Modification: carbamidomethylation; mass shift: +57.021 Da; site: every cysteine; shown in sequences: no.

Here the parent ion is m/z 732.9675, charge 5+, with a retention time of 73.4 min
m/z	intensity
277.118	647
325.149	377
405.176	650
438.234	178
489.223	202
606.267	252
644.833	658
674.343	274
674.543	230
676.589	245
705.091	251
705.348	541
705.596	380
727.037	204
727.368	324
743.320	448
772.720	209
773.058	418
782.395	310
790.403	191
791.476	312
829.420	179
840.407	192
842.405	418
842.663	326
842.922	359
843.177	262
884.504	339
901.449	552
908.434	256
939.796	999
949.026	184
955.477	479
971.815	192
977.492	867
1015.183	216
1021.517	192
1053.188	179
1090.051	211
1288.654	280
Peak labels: 277.12 -> b2, 405.18 -> b3, 606.27 -> y5, 644.83 -> y11++, 727.04 -> y18+++, 727.37 -> y18+++ M+1, 743.32 -> y6, 772.72 -> y19+++, 773.06 -> y19+++ M+1, 782.40 -> y13++, 829.42 -> y21+++, 842.41 -> y7, 901.45 -> y23+++, 908.43 -> y15++, 939.80 -> y24+++, 955.48 -> y8, 977.49 -> y25+++, 1015.18 -> y26+++, 1021.52 -> y17++, 1053.19 -> y27+++, 1090.05 -> y18++, 1288.65 -> y11
Call: FEQVNLLDSEAVHHLIHDFQPHVIVHCAAER
Probability: 0.99
Molecular formula: C163H246N48O47S
Mass error: -1.2 ppm
Backbone bonds with an ion: 18 of 30
From protein: Methionine adenosyltransferase 2 subunit beta (Mat2b, Q99LB6)
Protein positions: 67-97
Taxon: Mus musculus
Precursor neutral mass: 3659.801 Da
Order taken from the database: F1-E2, S9-E10, A11-V12, H17-D18, F19-Q20, P21-V23, C27-R31

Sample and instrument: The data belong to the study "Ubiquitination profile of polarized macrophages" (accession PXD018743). The sample was obtained from Mus musculus. Recorded for this sample: material: macrophages; treatment: interleukin-4; extract: K-ε-GG ubiquitin remnant peptide enrichment. Peptides were produced with trypsin as the protease. The measurements used Q Exactive as the mass spectrometer and HCD for fragmentation.